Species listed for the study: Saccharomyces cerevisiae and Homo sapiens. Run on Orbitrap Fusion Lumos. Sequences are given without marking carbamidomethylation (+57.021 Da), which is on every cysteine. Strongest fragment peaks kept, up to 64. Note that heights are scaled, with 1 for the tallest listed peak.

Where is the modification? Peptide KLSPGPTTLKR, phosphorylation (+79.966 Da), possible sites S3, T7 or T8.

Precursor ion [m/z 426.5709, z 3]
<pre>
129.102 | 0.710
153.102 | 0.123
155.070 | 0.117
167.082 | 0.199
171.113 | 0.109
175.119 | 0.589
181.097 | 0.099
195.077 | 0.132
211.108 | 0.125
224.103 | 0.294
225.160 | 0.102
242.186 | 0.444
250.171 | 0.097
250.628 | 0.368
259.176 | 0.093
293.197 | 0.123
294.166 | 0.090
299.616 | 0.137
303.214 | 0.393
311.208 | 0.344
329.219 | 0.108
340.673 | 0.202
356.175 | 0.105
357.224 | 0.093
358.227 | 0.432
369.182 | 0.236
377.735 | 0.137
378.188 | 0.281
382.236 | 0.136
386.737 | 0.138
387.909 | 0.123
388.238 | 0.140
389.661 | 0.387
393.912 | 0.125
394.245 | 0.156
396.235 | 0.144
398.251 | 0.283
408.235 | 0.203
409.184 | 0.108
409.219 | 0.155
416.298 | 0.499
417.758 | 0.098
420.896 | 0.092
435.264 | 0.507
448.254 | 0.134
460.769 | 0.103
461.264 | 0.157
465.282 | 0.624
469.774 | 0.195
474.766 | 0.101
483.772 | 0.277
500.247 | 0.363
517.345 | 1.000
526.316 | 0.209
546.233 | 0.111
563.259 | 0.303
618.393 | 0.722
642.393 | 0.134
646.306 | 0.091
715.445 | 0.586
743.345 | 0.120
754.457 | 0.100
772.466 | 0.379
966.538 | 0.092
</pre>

The peptide is KLS[+79.9663]PGPTTLKR; the site is S3. ion(s): y8^2 at 435.264, y5 at 618.393 and y6 at 715.445 | fits: S3 | does not fit: T7. The assignment to S3 agrees with y4 at 517.345, y5 at 618.393 and y6 at 715.445, while the assignment to T8 does not.

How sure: secure
Fragment matches:
| m/z | ion |
|---|---|
| 175.119 | y1 |
| 225.160 | b2-17 |
| 242.186 | b2 |
| 250.171 | y4-18^2 |
| 259.176 | y4^2 |
| 303.214 | y2 |
| 311.208 | b3-98 |
| 358.227 | y6^2 |
| 377.735 | y7-18^2 |
| 386.737 | y7^2 |
| 393.912 | parent-98^3 |
| 394.245 | parent-98^3 isotope |
| 409.184 | b3 |
| 416.298 | y3 |
| 420.896 | parent-17^3 |
| 435.264 | y8^2 |
| 465.282 | b5-98 |
| 469.774 | y9-98^2 |
| 517.345 | y4 |
| 526.316 | y10-98^2 |
| 546.233 | b5-17 |
| 563.259 | b5 |
| 618.393 | y5 |
| 715.445 | y6 |
| 743.345 | b7-18 |
| 754.457 | y7-18 |
| 772.466 | y7 |